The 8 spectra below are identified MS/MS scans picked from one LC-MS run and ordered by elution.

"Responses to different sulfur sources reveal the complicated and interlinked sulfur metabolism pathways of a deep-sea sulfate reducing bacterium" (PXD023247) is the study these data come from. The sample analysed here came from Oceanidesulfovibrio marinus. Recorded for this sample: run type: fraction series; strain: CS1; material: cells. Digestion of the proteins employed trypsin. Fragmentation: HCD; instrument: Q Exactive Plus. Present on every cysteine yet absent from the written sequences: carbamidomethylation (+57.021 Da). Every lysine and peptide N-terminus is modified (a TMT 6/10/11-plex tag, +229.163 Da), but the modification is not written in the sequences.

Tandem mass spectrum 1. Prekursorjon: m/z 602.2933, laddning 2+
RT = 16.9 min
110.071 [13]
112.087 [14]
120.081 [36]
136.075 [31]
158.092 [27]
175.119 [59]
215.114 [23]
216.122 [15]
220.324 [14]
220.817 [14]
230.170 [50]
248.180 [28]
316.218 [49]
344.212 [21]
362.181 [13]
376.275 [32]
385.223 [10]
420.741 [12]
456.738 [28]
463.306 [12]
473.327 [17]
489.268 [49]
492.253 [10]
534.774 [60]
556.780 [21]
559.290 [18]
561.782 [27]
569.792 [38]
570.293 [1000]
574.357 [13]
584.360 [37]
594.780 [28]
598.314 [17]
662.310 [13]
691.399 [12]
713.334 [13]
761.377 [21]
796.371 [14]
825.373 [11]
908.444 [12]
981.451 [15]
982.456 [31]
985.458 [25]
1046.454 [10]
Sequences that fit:
#1 NM[Oxidation]GNYFGR | highly likely, 90%
PTMs: oxidation on M2
Monoisotopic mass: 1202.5705 Da
Explained intensity: 71%
Measured neutral mass: 1202.572 Da
Order not fixed by the main ion series: G3-N4, F6-G7
Explained peaks: 175.119 = y1 +R | 713.334 = y6 | 344.212 = b1 +N | 662.310 = b4 +M[Oxidation]GN | 825.373 = b5 +Y | 158.092 = y1-NH3 | 215.114 = y2-NH3 | 362.181 = y3-NH3 | 796.371 = y7-CH4SO | 598.314 = b4-CH4SO | 761.377 = b5-CH4SO | 908.444 = b6-CH4SO | 316.218 = a1 | 570.293 = precursor-CH4SO++ | 112.087 = imm R-NH3 | 120.081 = imm F | 136.075 = imm Y | 230.170 = intact tag

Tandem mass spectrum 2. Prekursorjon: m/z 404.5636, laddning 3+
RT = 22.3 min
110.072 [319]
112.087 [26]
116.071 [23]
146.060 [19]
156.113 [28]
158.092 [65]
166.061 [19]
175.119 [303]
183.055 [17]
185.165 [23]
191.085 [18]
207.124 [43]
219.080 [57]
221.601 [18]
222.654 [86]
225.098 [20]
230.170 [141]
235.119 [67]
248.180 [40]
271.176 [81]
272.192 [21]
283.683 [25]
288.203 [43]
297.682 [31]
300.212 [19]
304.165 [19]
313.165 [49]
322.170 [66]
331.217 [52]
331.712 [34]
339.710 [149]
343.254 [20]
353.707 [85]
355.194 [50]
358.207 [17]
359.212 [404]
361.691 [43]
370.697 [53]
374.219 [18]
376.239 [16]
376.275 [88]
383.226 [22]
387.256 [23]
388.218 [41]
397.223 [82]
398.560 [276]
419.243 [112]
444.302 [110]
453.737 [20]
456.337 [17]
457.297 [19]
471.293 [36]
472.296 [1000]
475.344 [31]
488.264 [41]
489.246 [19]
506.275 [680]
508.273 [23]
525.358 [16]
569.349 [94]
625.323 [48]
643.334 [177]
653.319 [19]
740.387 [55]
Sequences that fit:
#1 EIPHSMLR | almost certain, 99%
PTMs: only the fixed ones
Monoisotopic mass: 1210.6695 Da
Explained intensity: 83%
Measured neutral mass: 1210.669 Da
Order not fixed by the main ion series: none
Explained peaks: 175.119 = y1 +R | 288.203 = y2 +L | 419.243 = y3 +M | 506.275 = y4 +S | 643.334 = y5 +H | 322.170 = y5++ | 740.387 = y6 +P | 370.697 = y6++ | 359.212 = b1 +E | 472.296 = b2 +I | 569.349 = b3 +P | 353.707 = b4++ +H | 397.223 = b5++ +S | 158.092 = y1-NH3 | 271.176 = y2-NH3 | 488.264 = y4-H2O | 489.246 = y4-NH3 | 625.323 = y5-H2O | 313.165 = y5-H2O++ | 361.691 = y6-H2O++ | 388.218 = b5-H2O++ | 453.737 = b6-H2O++ | 331.217 = a1 | 444.302 = a2 | 398.560 = precursor-H2O+++ | 191.085 = internal-SM-CO | 207.124 = internal-PH-CO | 219.080 = internal-SM | 225.098 = internal-HS | 235.119 = internal-PH | 110.072 = imm H | 112.087 = imm R-NH3 | 230.170 = intact tag

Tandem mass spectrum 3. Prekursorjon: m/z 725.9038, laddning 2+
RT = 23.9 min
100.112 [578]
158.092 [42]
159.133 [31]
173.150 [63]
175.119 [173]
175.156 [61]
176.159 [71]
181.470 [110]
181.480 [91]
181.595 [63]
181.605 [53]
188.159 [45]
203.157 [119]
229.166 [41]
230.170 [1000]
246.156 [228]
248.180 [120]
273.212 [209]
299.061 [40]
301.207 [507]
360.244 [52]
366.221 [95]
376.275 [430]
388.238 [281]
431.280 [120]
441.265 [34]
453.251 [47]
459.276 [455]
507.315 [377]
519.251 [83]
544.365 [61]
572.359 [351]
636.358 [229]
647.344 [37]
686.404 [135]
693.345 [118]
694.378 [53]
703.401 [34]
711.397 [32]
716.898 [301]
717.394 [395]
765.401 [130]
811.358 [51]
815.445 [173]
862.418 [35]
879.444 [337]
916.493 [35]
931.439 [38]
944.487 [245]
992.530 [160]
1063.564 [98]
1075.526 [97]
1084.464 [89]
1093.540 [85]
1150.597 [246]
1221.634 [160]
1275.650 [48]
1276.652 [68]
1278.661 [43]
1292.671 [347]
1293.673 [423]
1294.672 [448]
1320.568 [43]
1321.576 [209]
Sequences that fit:
#1 ASAINEEMK | almost certain, 99%
PTMs: only the fixed ones
Monoisotopic mass: 1449.7903 Da
Explained intensity: 59%
Measured neutral mass: 1449.793 Da
Order not fixed by the main ion series: none
Explained peaks: 376.275 = y1 +K | 507.315 = y2 +M | 636.358 = y3 +E | 765.401 = y4 +E | 879.444 = y5 +N | 992.530 = y6 +I | 1063.564 = y7 +A | 1150.597 = y8 +S | 301.207 = b1 +A | 388.238 = b2 +S | 459.276 = b3 +A | 572.359 = b4 +I | 686.404 = b5 +N | 815.445 = b6 +E | 944.487 = b7 +E | 1075.526 = b8 +M | 862.418 = y5-NH3 | 441.265 = b3-H2O | 273.212 = a1 | 360.244 = a2 | 431.280 = a3 | 544.365 = a4 | 916.493 = a7 | 716.898 = precursor-H2O++ | 717.394 = precursor-NH3++ | 230.170 = intact tag

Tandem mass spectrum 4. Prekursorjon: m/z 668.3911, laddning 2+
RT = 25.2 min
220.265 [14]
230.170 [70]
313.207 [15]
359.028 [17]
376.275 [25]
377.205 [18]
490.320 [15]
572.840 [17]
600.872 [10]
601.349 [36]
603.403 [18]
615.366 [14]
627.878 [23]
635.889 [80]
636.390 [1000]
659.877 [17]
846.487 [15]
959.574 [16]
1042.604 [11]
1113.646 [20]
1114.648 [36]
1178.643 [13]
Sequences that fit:
#1 M[Oxidation]LNELNK | highly likely, 90%
PTMs: oxidation on M1
Monoisotopic mass: 1334.7634 Da
Explained intensity: 80%
Measured neutral mass: 1334.768 Da
Order not fixed by the main ion series: N3-E4
Explained peaks: 376.275 = y1 +K | 490.320 = y2 +N | 603.403 = y3 +L | 846.487 = y5 +NE | 959.574 = y6 +L | 377.205 = b1 +M[Oxidation] | 636.390 = precursor-CH4SO++ | 659.877 = precursor-NH3++ | 230.170 = intact tag

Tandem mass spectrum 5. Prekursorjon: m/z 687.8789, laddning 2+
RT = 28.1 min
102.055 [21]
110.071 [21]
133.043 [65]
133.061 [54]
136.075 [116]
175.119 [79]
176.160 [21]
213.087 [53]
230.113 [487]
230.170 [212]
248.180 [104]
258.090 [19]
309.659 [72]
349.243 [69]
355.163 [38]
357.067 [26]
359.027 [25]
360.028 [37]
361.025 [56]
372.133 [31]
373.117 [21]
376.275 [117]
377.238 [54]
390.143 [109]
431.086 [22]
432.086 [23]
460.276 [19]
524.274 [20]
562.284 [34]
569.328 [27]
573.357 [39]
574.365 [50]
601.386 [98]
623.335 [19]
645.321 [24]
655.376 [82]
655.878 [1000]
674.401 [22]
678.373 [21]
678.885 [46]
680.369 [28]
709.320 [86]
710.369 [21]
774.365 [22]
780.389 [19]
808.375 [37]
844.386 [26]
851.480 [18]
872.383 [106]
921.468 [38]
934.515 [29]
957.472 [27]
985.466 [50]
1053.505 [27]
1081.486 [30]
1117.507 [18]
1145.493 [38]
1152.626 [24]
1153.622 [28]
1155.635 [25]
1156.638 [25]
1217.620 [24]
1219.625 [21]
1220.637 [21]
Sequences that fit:
#1 FM[Oxidation]YSPGAK | highly likely, 90%
PTMs: oxidation on M2
Monoisotopic mass: 1373.7419 Da
Explained intensity: 43%
Measured neutral mass: 1373.743 Da
Order not fixed by the main ion series: Y3-S4, P5-A7
Explained peaks: 376.275 = y1 +K | 601.386 = y4 +PGA | 851.480 = y6 +YS | 377.238 = b1 +F | 524.274 = b2 +M[Oxidation] | 774.365 = b4 +YS | 934.515 = y7-CH4SO | 460.276 = b2-CH4SO | 623.335 = b3-CH4SO | 710.369 = b4-CH4SO | 349.243 = a1 | 655.878 = precursor-CH4SO++ | 136.075 = imm Y | 230.170 = intact tag

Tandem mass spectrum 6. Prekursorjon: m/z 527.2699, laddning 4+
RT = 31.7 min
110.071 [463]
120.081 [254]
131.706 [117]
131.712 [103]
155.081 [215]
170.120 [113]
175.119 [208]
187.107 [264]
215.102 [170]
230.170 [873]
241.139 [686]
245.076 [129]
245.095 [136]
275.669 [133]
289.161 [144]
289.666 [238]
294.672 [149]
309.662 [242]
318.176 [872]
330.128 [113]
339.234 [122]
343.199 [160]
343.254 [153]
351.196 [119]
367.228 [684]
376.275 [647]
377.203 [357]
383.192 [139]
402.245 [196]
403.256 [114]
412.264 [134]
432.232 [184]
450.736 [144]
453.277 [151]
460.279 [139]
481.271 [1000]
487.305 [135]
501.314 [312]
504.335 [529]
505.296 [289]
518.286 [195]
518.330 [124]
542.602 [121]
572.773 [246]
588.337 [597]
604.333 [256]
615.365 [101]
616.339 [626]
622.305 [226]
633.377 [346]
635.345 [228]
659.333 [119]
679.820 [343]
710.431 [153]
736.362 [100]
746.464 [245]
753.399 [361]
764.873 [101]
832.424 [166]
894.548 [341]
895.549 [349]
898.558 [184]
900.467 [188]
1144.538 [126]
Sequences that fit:
#1 HNPGIDVDEFHDVINR | almost certain, 99%
PTMs: only the fixed ones
Monoisotopic mass: 2105.0493 Da
Explained intensity: 63%
Measured neutral mass: 2105.050 Da
Order not fixed by the main ion series: D8-E9
Explained peaks: 175.119 = y1 +R | 289.161 = y2 +N | 402.245 = y3 +I | 501.314 = y4 +V | 616.339 = y5 +D | 753.399 = y6 +H | 377.203 = y6++ | 900.467 = y7 +F | 450.736 = y7++ | 1144.538 = y9 +DE | 572.773 = y9++ | 622.305 = y10++ +V | 679.820 = y11++ +D | 736.362 = y12++ +I | 764.873 = y13++ +G | 542.602 = y14+++ +P | 367.228 = b1 +H | 481.271 = b2 +N | 241.139 = b2++ | 289.666 = b3++ +P | 635.345 = b4 +G | 318.176 = b4++ | 432.232 = b6++ +ID | 309.662 = b4-NH3++ | 339.234 = a1 | 453.277 = a2 | 155.081 = internal-PG | 187.107 = internal-DV-CO | 215.102 = internal-DV | 245.076 = internal-DE | 330.128 = internal-DVD | 383.192 = internal-PGID | 110.071 = imm H | 120.081 = imm F | 230.170 = intact tag
Likely co-fragmented peptide: VMQPM[Oxidation]LEQK [z=3] - 376.275 = y1 | 460.279 = b2 | 504.335 = y2 | 588.337 = b3 | 633.377 = y3 | 746.464 = y4 | 832.424 = b5

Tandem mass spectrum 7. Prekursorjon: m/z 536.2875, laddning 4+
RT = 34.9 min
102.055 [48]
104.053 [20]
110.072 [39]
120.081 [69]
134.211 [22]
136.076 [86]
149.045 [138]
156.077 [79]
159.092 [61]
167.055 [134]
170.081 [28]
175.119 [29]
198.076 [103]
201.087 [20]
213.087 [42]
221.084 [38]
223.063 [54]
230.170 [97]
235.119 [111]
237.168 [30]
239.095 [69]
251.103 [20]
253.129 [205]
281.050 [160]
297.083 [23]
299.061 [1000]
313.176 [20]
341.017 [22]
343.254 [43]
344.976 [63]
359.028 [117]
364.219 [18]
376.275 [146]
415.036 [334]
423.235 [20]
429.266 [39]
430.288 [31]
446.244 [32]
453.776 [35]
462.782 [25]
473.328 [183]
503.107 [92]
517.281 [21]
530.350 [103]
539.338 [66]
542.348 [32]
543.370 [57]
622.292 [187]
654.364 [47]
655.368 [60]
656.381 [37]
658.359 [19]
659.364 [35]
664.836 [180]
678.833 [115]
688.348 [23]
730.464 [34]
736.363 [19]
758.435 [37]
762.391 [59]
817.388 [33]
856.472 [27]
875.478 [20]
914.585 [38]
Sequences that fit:
#1 AQLNAELMQDNPDPK | highly likely, 90%
PTMs: only the fixed ones
Monoisotopic mass: 2141.1192 Da
Explained intensity: 12%
Measured neutral mass: 2141.121 Da
Order not fixed by the main ion series: A1-Q2, N4-E6, L7-D13
Explained peaks: 376.275 = y1 +K | 473.328 = y2 +P | 237.168 = y2++ | 429.266 = b2 +AQ | 542.348 = b3 +L | 856.472 = b6 +NAE | 102.055 = imm E | 104.053 = imm M | 230.170 = intact tag

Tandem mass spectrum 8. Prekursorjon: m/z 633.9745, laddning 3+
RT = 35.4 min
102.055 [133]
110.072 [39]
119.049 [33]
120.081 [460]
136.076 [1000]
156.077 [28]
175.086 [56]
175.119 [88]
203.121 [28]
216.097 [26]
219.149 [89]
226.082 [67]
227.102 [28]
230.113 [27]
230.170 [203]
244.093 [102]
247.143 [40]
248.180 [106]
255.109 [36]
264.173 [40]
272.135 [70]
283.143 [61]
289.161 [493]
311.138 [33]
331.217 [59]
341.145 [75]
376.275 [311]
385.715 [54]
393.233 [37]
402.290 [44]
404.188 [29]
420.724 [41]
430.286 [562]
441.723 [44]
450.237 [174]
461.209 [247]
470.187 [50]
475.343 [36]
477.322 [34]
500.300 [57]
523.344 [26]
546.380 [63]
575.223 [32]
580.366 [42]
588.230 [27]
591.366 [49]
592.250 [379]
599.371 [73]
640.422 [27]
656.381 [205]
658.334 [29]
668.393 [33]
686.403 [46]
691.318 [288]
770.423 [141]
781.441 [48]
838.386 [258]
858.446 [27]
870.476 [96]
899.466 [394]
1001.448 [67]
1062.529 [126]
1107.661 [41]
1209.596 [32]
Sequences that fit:
#1 TVPENEYFVMGDNR | almost certain, 99%
PTMs: only the fixed ones
Monoisotopic mass: 1898.9036 Da
Explained intensity: 76%
Measured neutral mass: 1898.902 Da
Order not fixed by the main ion series: P3-E4
Explained peaks: 175.119 = y1 +R | 289.161 = y2 +N | 404.188 = y3 +D | 461.209 = y4 +G | 592.250 = y5 +M | 691.318 = y6 +V | 838.386 = y7 +F | 1001.448 = y8 +Y | 331.217 = b1 +T | 430.286 = b2 +V | 656.381 = b4 +PE | 770.423 = b5 +N | 899.466 = b6 +E | 1062.529 = b7 +Y | 1209.596 = b8 +F | 272.135 = y2-NH3 | 575.223 = y5-NH3 | 402.290 = a2 | 216.097 = internal-EN-CO | 219.149 = internal-FV-CO | 226.082 = internal-EN-H2O | 227.102 = internal-PE | 244.093 = internal-EN | 247.143 = internal-FV | 283.143 = internal-YF-CO | 311.138 = internal-YF | 341.145 = internal-PEN | 470.187 = internal-PENE | 102.055 = imm E | 120.081 = imm F | 136.076 = imm Y | 230.170 = intact tag